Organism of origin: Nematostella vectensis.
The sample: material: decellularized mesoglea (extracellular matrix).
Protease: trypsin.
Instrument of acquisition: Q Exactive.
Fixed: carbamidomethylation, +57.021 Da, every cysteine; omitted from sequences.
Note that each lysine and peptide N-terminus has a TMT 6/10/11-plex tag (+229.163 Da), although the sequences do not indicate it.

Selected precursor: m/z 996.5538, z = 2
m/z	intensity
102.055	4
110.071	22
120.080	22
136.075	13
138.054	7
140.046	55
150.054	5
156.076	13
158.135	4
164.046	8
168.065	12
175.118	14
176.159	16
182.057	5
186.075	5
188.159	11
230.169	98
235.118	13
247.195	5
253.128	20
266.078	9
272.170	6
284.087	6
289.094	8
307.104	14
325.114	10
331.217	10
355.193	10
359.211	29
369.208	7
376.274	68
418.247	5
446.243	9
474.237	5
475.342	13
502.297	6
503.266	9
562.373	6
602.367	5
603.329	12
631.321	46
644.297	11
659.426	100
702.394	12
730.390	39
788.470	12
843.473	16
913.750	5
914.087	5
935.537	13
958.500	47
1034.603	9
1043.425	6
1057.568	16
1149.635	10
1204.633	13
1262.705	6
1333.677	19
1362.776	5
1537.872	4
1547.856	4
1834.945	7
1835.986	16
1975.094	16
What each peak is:
  102.055 immonium E
  120.080 immonium F
  230.169 cleaved tag
  331.217 a1
  359.211 b1
  376.274 y1
  418.247 a2
  446.243 b2
  475.342 y2
  503.266 b3
  562.373 y3
  603.329 a4
  631.321 b4
  659.426 y4
  702.394 a5
  730.390 b5
  788.470 y5
  843.473 b6
  935.537 y6
  958.500 b7
  1034.603 y7
  1057.568 b8
  1149.635 y8
  1204.633 b9
  1262.705 y9
  1333.677 b10
ID: ESGQVIDVFEPSVK - 99%
Modified residues: only the fixed ones
Molecular formula: C84[13C]8H148N18[15N]2O28
Theoretical neutral mass: 1991.0981 Da
Bonds covered: 13 of 13
From protein: Aminopeptidase (NEMVEDRAFT_v1g102784, A7S394)
Protein positions: 182-195
Organism: Nematostella vectensis
Observed mass: 1991.093 Da
Order not shown by the fragments: none